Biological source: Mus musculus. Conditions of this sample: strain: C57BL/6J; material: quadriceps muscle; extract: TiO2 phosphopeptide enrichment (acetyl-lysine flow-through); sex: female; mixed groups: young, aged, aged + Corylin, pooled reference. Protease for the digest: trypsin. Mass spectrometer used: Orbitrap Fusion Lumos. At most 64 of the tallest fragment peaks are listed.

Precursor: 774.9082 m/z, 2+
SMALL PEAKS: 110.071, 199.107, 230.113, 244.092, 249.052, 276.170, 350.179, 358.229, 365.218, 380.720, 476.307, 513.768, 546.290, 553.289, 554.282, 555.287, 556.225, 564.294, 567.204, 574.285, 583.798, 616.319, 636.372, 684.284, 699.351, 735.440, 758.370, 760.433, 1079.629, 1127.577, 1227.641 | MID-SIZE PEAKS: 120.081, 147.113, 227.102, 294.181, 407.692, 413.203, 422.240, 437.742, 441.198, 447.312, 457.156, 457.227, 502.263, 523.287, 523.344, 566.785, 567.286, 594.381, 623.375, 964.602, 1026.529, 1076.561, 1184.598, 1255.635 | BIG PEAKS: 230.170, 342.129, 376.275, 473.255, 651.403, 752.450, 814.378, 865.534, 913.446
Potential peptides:
- GADPEDVITGAFK(tmt) (almost certain)
Mods: a TMT 6/10/11-plex tag on K13; Precursor error: -1.0 ppm; Bonds covered: 9 of 12; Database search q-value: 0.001
Fragment matches: 120.081 is immonium F, 230.113 is internal-TGA, 230.170 is tag ion, 244.092 is b3, 342.129 is internal-DPE, 376.275 is y1, 441.198 is internal-PEDV, 457.156 is internal-DPED, 457.227 is internal-EDVI, 523.344 is y2, 554.282 is internal-PEDVI, 567.204 is b6-H2O, 594.381 is y3, 651.403 is y4, 684.284 is b7, 752.450 is y5, 865.534 is y6, 964.602 is y7, 1079.629 is y8